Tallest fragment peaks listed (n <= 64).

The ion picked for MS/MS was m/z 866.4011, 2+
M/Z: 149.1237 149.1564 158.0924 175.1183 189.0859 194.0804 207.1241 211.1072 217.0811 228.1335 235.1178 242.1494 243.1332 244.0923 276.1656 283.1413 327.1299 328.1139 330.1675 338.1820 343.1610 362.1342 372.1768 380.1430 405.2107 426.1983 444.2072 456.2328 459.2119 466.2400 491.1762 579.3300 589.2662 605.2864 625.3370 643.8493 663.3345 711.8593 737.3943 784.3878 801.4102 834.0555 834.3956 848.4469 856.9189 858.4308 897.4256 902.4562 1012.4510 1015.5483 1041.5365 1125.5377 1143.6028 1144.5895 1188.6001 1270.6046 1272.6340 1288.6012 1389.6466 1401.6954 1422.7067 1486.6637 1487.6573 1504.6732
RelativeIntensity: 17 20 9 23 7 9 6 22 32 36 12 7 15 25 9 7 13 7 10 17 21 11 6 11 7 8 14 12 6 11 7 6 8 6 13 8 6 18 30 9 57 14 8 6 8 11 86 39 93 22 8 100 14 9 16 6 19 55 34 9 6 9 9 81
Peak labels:
- y1, 175.1183
- y2, 338.1820
- y3, 466.2400
- y4, 579.3300
- y6, 737.3943
- y7, 897.4256
- y8, 1012.4510
- y9, 1125.5377
- y10, 1288.6012
- y11, 1389.6466
- y12, 1504.6732
- b2, 228.1335
- b3, 343.1610
- b4, 444.2072
- y1-NH3, 158.0924
- y12-H2O, 1486.6637
- y12-NH3, 1487.6573
- b2-NH3, 211.1072
- b4-H2O, 426.1983
- b5-H2O, 589.2662
- internal LQ, 242.1494
- internal QD, 244.0923
- internal DTY-H2O, 362.1342
- internal DTY, 380.1430
Top hit: VQDTYLDC[+57.0215]GTLQYR
Estimated confidence: 99%
PTMs: carbamidomethylation on C8
Formula: C74H114N20O26S
Calculated monoisotopic mass: 1730.7934 Da
Intensity explained: 59%
Bond coverage: 11 of 13
Source protein: Plexin-C1 (PLXNC1, O60486)
Position in protein: 828-841
Protein's organism: Homo sapiens
Likely co-fragmented peptide: SELEEQLTPVAEETR, charge 2, m/z 865.92; its peaks: b2 217.0811, y2 276.1656, b3 330.1675, y3 405.2107, b4 459.2119, y5 605.2864, y7 801.4102, y8 902.4562, y9 1015.5483, y10 1143.6028, y11 1272.6340

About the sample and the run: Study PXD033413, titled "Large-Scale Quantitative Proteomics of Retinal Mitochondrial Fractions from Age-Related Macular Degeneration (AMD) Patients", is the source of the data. Sample source (organism): Homo sapiens. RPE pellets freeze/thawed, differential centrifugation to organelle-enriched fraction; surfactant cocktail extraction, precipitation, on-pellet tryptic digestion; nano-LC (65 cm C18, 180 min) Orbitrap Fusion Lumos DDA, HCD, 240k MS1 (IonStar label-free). Experimental condition: material: retinal pigment epithelium, organelle-enriched fraction; clinical group: early AMD (Minnesota Grading System stage 2). The digesting enzyme was trypsin. Spectra were acquired on Orbitrap Fusion Lumos.